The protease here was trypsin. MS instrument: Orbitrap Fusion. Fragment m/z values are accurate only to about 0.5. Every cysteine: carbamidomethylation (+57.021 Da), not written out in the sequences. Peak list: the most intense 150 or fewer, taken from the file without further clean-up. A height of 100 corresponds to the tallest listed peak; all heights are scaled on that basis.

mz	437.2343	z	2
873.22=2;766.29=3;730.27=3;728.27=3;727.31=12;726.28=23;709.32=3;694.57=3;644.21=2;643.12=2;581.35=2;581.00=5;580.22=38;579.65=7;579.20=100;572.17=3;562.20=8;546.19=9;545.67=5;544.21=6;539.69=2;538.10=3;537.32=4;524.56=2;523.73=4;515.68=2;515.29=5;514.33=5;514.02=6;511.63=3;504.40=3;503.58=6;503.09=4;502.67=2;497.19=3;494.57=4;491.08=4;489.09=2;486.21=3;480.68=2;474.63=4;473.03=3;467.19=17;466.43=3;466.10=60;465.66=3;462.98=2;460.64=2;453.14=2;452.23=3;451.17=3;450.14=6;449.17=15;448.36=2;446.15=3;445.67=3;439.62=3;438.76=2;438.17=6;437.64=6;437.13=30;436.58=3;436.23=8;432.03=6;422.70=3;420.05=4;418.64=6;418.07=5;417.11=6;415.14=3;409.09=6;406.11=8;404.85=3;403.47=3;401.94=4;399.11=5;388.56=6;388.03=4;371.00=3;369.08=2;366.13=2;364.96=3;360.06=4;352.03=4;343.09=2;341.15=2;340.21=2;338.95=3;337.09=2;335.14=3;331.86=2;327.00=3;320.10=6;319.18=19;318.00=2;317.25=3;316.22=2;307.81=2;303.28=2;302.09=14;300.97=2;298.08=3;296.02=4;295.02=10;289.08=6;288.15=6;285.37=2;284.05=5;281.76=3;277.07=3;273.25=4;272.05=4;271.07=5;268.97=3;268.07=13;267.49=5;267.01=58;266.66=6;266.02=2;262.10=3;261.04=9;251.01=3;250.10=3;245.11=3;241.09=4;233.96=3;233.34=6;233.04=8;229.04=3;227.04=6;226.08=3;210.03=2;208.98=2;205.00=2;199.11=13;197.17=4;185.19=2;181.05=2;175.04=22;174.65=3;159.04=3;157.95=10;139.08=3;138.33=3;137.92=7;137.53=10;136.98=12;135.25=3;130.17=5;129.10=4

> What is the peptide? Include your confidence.
FFLFGSR - secure, 99%

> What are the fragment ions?
y1+ at 175.04 | y3+ at 319.18 | y4+ at 466.10 | y5+ at 579.20 | y6+ at 726.28 | b2+ at 295.02 | y1-NH3+ at 157.95 | y3-NH3+ at 302.09 | y4-NH3+ at 449.17 | b2-H2O+ at 277.07 | a2+ at 267.01 | y4-NH3+ iso1 at 450.14 | y6+ iso1 at 727.31

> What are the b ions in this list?
b2.

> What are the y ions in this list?
y1, y3, y4, y5 and y6.